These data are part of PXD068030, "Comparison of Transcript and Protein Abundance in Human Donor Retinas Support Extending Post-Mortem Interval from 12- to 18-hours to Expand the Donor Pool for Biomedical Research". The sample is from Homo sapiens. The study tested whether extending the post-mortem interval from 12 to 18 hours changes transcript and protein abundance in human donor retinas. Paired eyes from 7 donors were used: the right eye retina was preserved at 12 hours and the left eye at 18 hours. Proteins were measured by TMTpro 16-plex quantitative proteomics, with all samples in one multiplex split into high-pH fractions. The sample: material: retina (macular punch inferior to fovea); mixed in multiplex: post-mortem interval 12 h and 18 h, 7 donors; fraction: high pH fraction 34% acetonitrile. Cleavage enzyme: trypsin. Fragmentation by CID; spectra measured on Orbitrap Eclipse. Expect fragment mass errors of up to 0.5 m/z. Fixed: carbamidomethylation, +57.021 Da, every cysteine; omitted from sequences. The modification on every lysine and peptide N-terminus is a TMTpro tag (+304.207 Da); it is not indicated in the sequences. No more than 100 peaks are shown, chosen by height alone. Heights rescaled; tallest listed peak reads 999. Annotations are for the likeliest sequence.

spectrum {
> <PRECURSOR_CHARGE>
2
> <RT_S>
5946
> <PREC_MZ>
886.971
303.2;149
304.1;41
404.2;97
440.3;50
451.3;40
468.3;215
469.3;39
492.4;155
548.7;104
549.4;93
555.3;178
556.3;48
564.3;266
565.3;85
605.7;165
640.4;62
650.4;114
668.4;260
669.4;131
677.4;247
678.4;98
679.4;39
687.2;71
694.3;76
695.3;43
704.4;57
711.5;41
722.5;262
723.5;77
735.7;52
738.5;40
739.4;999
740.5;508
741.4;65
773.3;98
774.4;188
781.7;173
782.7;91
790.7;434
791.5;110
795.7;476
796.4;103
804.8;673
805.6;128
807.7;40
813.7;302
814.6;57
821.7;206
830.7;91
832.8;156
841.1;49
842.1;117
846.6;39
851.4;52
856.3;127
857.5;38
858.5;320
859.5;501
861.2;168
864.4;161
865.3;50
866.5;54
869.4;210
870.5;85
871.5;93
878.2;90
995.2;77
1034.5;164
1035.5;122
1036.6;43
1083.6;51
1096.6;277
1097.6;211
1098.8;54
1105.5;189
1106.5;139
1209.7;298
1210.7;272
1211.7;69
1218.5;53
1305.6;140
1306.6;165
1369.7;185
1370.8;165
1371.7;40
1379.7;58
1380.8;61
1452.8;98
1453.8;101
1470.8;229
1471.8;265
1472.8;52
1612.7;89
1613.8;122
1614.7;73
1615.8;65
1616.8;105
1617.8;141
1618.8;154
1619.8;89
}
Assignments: 303.2 is y2; 404.2 is y3; 440.3 is a1; 468.3 is b1; 469.3 is b1 M+1; 555.3 is b2; 556.3 is b2 M+1; 564.3 is y4; 565.3 is y4 M+1; 640.4 is a3; 650.4 is b3-H2O; 668.4 is b3; 669.4 is b3 M+1; 677.4 is y5; 678.4 is y5 M+1; 711.5 is a4; 739.4 is b4; 740.5 is b4 M+1; 795.7 is b11-H2O 2+; 804.8 is b11 2+; 858.5 is a5; 869.4 is y7-H2O; 870.5 is y7-H2O M+1; 878.2 is precursor-H2O 2+; 1034.5 is y8; 1035.5 is y8 M+1; 1096.6 is b7; 1097.6 is b7 M+1; 1105.5 is y9; 1106.5 is y9 M+1; 1209.7 is b8; 1210.7 is b8 M+1; 1218.5 is y10; 1305.6 is y11; 1369.7 is b9; 1370.8 is b9 M+1; 1452.8 is b10-H2O; 1470.8 is b10
Peptide: YSIAFPLLCTHF
Conf.: 99%
Mods: only the fixed ones
Taxon: Homo sapiens
Observed mass: 1771.927 Da
Specificity: one end was not made by the enzyme
Residues the ladder does not order: F5-L7